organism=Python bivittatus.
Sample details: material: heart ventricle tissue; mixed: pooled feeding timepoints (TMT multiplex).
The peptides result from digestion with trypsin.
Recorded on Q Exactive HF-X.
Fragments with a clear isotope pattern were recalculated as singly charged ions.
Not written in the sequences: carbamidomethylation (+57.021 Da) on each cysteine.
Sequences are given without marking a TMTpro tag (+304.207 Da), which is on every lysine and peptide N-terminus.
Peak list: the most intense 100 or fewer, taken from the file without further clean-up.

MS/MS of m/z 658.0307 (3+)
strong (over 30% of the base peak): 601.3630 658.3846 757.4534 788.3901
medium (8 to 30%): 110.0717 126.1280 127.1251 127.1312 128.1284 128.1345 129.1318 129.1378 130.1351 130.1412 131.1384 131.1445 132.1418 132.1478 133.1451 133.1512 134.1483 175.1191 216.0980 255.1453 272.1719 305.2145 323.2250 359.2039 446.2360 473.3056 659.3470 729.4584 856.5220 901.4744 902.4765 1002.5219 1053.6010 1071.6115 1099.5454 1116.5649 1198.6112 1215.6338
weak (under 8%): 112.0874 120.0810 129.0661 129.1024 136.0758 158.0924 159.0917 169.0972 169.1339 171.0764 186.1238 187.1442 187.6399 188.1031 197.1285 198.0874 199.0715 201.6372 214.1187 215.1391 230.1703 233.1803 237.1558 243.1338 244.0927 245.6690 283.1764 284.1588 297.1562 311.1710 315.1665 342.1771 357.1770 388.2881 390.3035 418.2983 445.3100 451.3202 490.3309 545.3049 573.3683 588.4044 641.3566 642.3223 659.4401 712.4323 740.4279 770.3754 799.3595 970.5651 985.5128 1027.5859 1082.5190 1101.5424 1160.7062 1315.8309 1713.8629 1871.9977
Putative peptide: PAQGVVNTLENVSSPR
Certainty: confident
Modifications: only the fixed ones; Chemical formula: C78[13C]7H143N23[15N]2O28; Calculated monoisotopic mass: 1971.0710 Da; Explained intensity: 76%; Backbone bonds with an ion: 12 of 15; Protein match: Fibronectin (FN1, A0A9F5IAW4); Measured neutral mass: 1971.070 Da; Residues whose order the peaks leave open: P1-A2, G4-V5, E10-N11
Peak assignments: R-NH3 immonium 112.0874; reporter ion 126.1280; reporter ion 127.1251; reporter ion 127.1312; reporter ion 128.1284; reporter ion 128.1345; reporter ion 129.1318; reporter ion 129.1378; reporter ion 130.1351; reporter ion 130.1412; reporter ion 131.1384; reporter ion 131.1445; reporter ion 132.1418; reporter ion 132.1478; reporter ion 133.1451; reporter ion 133.1512; reporter ion 134.1483; y(1)-NH3 158.0924; y(1) 175.1191; int(VN-CO) 186.1238; int(TL-CO) 187.1442; int(NT-CO) 188.1031; int(TL-H2O) 197.1285; int(NT-H2O) 198.0874; int(VN) 214.1187; int(TL) 215.1391; int(NT) 216.0980; int(LE) 243.1338; int(EN) 244.0927; y(2)-NH3 255.1453; y(2) 272.1719; int(VNT-H2O) 297.1562; intact tag 305.2145; int(VNT) 315.1665; y(3)-NH3 342.1771; int(LEN) 357.1770; y(3) 359.2039; a(2) 445.3100; y(4) 446.2360; b(2) 473.3056; y(5) 545.3049; a(3) 573.3683; b(3) 601.3630; b(4)-NH3 641.3566; y(6)-NH3 642.3223; a(5) 729.4584; b(5)-NH3 740.4279; b(5) 757.4534; y(7)-H2O 770.3754; y(7) 788.3901; b(6) 856.5220; y(8) 901.4744; b(7) 970.5651; y(9) 1002.5219; b(8)-H2O 1053.6010; b(8) 1071.6115; y(10)-NH3 1099.5454; y(10) 1116.5649; y(11)-NH3 1198.6112; y(11) 1215.6338